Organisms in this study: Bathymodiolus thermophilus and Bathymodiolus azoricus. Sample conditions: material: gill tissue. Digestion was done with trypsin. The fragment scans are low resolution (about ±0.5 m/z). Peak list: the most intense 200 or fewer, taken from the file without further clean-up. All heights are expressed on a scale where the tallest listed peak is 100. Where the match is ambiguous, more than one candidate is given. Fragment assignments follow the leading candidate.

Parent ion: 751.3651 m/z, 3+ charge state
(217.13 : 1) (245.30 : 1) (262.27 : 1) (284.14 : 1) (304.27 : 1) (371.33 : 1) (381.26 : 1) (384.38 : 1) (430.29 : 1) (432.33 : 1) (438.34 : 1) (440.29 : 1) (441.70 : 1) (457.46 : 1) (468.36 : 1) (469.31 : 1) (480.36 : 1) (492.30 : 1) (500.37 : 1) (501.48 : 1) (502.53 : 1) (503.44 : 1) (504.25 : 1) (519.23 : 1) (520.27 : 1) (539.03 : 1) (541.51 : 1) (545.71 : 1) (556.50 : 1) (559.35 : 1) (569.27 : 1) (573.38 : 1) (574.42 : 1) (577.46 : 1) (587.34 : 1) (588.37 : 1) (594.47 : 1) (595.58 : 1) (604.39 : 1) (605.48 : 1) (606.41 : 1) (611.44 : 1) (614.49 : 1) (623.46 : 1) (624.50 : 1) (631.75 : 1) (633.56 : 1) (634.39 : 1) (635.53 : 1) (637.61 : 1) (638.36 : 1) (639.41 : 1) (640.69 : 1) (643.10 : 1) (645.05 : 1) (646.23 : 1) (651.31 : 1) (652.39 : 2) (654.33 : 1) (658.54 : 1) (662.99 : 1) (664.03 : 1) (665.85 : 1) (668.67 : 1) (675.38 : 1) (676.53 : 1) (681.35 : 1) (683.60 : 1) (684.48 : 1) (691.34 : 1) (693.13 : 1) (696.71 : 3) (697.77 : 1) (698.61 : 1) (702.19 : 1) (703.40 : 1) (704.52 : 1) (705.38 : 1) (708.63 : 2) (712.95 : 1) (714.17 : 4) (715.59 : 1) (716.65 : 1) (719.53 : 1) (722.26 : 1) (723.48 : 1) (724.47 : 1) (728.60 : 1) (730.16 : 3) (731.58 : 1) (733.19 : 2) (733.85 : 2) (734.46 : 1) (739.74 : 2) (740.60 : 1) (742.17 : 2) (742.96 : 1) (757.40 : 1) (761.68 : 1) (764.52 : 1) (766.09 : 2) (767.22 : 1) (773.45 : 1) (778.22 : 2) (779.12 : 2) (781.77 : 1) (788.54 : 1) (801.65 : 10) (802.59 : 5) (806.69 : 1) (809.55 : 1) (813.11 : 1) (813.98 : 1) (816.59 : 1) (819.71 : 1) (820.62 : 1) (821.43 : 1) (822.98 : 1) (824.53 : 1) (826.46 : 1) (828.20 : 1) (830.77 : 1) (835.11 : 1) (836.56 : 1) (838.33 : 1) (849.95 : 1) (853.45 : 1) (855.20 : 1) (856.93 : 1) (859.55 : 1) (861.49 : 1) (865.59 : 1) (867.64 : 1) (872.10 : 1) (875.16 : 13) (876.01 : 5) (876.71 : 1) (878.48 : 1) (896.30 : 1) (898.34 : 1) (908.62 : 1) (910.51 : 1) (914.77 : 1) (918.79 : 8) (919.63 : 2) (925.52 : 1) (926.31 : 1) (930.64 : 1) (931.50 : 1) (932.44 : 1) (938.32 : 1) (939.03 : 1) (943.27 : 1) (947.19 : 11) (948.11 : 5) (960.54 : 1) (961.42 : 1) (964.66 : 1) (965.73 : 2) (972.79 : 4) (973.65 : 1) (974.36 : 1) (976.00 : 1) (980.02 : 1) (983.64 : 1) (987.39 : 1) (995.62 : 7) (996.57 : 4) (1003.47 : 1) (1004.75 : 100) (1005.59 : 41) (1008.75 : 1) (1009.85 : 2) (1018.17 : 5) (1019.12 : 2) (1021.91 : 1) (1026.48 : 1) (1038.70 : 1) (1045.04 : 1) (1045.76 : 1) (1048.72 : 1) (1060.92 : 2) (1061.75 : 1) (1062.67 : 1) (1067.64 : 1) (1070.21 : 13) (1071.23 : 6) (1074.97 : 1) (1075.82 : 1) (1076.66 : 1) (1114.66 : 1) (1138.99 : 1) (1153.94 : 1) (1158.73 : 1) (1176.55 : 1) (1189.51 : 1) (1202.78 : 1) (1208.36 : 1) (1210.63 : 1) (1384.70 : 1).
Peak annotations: 730.16 is y6, 766.09 is y13++, 801.65 is y14++, 875.16 is y15++, 918.79 is y16++, 947.19 is y17++, 995.62 is y18-H2O++, 1004.75 is y18++, 1018.17 is b18++, 1070.21 is y19++
Peptide call: IMDGSFANQVLAQM(ox)HLFDAK
Confidence: 99%
Modifications: oxidation on M14; Elemental formula: C99H154N26O30S2; Intensity explained: 43%; Bonds covered: 9 of 19; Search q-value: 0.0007; Neutral mass: 2251.073 Da